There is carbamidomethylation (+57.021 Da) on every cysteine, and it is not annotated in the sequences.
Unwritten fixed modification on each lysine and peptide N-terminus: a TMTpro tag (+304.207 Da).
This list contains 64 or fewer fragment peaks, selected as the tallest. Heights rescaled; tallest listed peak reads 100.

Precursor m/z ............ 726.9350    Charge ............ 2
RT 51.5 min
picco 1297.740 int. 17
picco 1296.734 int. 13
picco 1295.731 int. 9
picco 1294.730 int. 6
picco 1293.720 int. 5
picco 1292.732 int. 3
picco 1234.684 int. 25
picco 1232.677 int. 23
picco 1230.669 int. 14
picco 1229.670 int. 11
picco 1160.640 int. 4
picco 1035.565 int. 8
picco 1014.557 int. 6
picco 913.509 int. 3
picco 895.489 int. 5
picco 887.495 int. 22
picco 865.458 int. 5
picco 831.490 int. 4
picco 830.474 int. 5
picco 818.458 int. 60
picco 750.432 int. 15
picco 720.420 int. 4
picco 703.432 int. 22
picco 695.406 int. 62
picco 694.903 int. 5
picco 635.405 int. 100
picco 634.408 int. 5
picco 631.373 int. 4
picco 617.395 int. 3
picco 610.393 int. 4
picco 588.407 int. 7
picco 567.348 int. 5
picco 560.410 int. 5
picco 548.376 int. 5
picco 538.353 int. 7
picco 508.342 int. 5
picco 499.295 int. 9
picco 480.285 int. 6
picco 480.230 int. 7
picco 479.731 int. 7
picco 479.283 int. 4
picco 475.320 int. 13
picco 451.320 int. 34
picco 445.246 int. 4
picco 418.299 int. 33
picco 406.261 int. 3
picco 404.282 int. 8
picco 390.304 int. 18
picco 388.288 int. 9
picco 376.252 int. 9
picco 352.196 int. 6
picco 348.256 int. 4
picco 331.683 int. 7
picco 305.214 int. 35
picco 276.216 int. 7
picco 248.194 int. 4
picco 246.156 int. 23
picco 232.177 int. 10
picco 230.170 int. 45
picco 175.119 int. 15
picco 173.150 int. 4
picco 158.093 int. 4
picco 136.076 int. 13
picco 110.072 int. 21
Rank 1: LGLDDPSK
Certainty: very strong, 99%
Modified residues: only the fixed ones
Molecular formula: C52[13C]14H111N11[15N]4O20
Precursor error: +5.1 ppm
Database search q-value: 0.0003
Order not shown by the fragments: none
Interpreted peaks:
  451.320 y1
  538.353 y2
  635.405 y3
  750.432 y4
  865.458 y5
  1035.565 y7
  418.299 b1
  475.320 b2
  588.407 b3
  703.432 b4
  818.458 b5
  617.395 y3-H2O
  390.304 a1
  560.410 a3
  305.214 whole tag

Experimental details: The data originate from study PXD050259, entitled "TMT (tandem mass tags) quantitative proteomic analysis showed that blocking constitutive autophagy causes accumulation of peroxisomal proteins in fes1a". Sample source (organism): Arabidopsis thaliana. The study asks how autophagy contributes to acquired thermotolerance in Arabidopsis lacking the HSP70 co-chaperone FES1a. atg7 and atg7 fes1a seedlings were heat-acclimated, exposed to lethal heat stress and allowed to recover for 24 h, with unstressed seedlings as controls, in three biological replicates. Proteomes were compared by TMT quantitative proteomics. Nine-day-old seedlings were lysed in SDT buffer, digested with trypsin by FASP, and 100 µg peptides per sample were TMT-labelled. The pooled peptides were fractionated and analysed by LC-MS/MS on a Q Exactive HF. Experimental condition: material: seedlings; medium: MS solid medium. The peptides come from proteins digested with trypsin. Measured on Q Exactive HF (HCD).